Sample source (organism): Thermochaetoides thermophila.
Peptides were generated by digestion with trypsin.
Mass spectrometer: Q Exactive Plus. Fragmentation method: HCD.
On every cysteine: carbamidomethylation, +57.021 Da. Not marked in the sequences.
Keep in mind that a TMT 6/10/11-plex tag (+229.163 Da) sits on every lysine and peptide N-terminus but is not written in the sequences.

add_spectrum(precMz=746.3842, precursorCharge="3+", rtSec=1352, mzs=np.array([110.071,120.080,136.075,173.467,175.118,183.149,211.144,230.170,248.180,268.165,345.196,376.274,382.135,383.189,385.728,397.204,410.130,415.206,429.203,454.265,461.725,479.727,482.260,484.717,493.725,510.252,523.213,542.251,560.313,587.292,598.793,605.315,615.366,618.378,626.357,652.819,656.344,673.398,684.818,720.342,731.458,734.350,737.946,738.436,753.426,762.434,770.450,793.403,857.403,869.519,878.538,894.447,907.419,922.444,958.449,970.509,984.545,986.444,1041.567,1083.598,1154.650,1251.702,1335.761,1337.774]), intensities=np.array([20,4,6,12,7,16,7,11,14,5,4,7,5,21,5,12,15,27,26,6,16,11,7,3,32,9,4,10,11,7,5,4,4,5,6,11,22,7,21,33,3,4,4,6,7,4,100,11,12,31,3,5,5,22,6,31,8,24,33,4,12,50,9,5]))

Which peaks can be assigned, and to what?
175.118 y1 +R; 560.313 y5; 673.398 y6 +I; 770.450 y7 +P; 385.728 y7^2+; 869.519 y8 +V; 984.545 y9 +D; 1041.567 y10 +G; 1154.650 y11 +L; 1251.702 y12 +P; 626.357 y12^2+; 345.196 b1 +D; 605.315 b3 +M(ox)L; 720.342 b4 +D; 857.403 b5 +H; 429.203 b5^2+; 986.444 b6 +E; 493.725 b6^2+; 542.251 b7^2+ +P; 598.793 b8^2+ +L; 684.818 b10^2+ +GD; 734.350 b11^2+ +V; 753.426 y7-NH3; 656.344 b4-CH4SO; 793.403 b5-CH4SO; 922.444 b6-CH4SO; 484.717 b6-H2O^2+; 958.449 a6; 183.149 internal PL-CO; 211.144 internal PL; 268.165 internal PLG; 382.135 internal DHE; 383.189 internal PLGD; 397.204 internal EPLG; 482.260 internal PLGDV; 110.071 imm H; 230.170 cleaved tag

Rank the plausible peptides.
{"DM(ox)LDHEPLGDVPIGSLQR": 0.99}
Another precursor seems to contribute: NGTLFLGGQK (2+), giving 376.274 y1; 615.366 b4; 618.378 y4; 731.458 y5; 762.434 b5